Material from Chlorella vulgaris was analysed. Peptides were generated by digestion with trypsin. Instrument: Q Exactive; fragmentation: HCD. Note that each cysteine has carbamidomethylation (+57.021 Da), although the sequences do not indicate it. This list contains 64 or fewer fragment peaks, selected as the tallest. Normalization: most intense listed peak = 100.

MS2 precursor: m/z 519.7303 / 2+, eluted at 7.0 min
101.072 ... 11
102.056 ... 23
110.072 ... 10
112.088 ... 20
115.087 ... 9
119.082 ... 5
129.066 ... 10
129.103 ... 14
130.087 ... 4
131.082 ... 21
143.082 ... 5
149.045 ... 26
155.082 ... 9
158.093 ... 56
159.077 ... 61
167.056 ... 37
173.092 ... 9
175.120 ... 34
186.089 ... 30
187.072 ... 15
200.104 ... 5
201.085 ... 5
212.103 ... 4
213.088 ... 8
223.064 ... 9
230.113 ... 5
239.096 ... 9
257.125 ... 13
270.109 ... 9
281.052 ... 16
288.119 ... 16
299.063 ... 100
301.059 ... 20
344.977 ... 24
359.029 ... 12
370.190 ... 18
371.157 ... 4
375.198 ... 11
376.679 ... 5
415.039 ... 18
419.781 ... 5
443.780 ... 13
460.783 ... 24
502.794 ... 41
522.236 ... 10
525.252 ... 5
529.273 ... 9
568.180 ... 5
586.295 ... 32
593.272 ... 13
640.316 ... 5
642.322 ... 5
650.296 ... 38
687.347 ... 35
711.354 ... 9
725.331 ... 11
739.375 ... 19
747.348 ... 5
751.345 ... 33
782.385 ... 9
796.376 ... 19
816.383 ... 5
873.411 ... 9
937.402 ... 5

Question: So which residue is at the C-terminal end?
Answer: Arginine, symbol R.

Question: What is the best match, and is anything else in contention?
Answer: TGETGAM[+15.9949]AER, almost certain, 99%

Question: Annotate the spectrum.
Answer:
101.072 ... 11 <?>
102.056 ... 23 <E immonium>
110.072 ... 10 <?>
112.088 ... 20 <R-NH3 immonium>
115.087 ... 9 <?>
119.082 ... 5 <?>
129.066 ... 10 <?>
129.103 ... 14 <?>
130.087 ... 4 <?>
131.082 ... 21 <a2>
143.082 ... 5 <?>
149.045 ... 26 <?>
155.082 ... 9 <?>
158.093 ... 56 <y1-NH3>
159.077 ... 61 <b2>
167.056 ... 37 <?>
173.092 ... 9 <?>
175.120 ... 34 <y1>
186.089 ... 30 <?>
187.072 ... 15 <?>
200.104 ... 5 <?>
201.085 ... 5 <?>
212.103 ... 4 <internal-TGA-H2O>
213.088 ... 8 <?>
223.064 ... 9 <?>
230.113 ... 5 <internal-TGA>
239.096 ... 9 <?>
257.125 ... 13 <?>
270.109 ... 9 <b3-H2O>
281.052 ... 16 <?>
288.119 ... 16 <b3>
299.063 ... 100 <?>
301.059 ... 20 <?>
344.977 ... 24 <?>
359.029 ... 12 <?>
370.190 ... 18 <?>
371.157 ... 4 <b4-H2O>
375.198 ... 11 <y3>
376.679 ... 5 <?>
415.039 ... 18 <?>
419.781 ... 5 <?>
443.780 ... 13 <?>
460.783 ... 24 <?>
502.794 ... 41 <?>
522.236 ... 10 <y4>
525.252 ... 5 <?>
529.273 ... 9 <y5-CH4SO>
568.180 ... 5 <?>
586.295 ... 32 <y6-CH4SO>
593.272 ... 13 <y5>
640.316 ... 5 <?>
642.322 ... 5 <?>
650.296 ... 38 <y6>
687.347 ... 35 <y7-CH4SO>
711.354 ... 9 <?>
725.331 ... 11 <?>
739.375 ... 19 <?>
747.348 ... 5 <?>
751.345 ... 33 <y7>
782.385 ... 9 <?>
796.376 ... 19 <?>
816.383 ... 5 <y8-CH4SO>
873.411 ... 9 <y9-CH4SO>
937.402 ... 5 <y9>

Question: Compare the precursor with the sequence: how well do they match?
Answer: m/z calculated: 519.7297. Resulting error: +1.2 ppm.

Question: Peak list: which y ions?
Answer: y1, y3, y4, y5, y6, y7 and y9.